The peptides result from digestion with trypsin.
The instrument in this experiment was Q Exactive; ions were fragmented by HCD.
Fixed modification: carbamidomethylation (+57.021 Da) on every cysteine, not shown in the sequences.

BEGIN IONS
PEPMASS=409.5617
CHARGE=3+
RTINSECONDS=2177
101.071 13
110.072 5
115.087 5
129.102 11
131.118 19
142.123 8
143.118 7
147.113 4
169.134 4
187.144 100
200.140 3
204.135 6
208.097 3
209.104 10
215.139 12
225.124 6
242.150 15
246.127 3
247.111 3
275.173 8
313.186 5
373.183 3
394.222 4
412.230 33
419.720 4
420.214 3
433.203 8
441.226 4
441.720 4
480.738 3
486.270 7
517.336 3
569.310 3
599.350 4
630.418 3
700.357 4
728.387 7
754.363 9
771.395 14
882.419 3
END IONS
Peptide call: TILQAMR(cit)HAGK (prob. 0.90)
Mods: citrullination on R7
Molecular formula: C52H91N17O15S
Calculated monoisotopic mass: 1225.6601 Da
Matched intensity: 70%
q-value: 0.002
Fragment annotation: 101.071 imm Q, 110.072 imm H, 129.102 y1-H2O, 147.113 y1, 187.144 a2, 204.135 y2, 209.104 HA internal, 215.139 b2, 242.150 LQ internal, 275.173 y3, 313.186 LQA internal, 394.222 y4-H2O, 412.230 y4, 441.720 y8-NH3++, 700.357 y6, 754.363 y7-NH3, 771.395 y7, 882.419 y8-NH3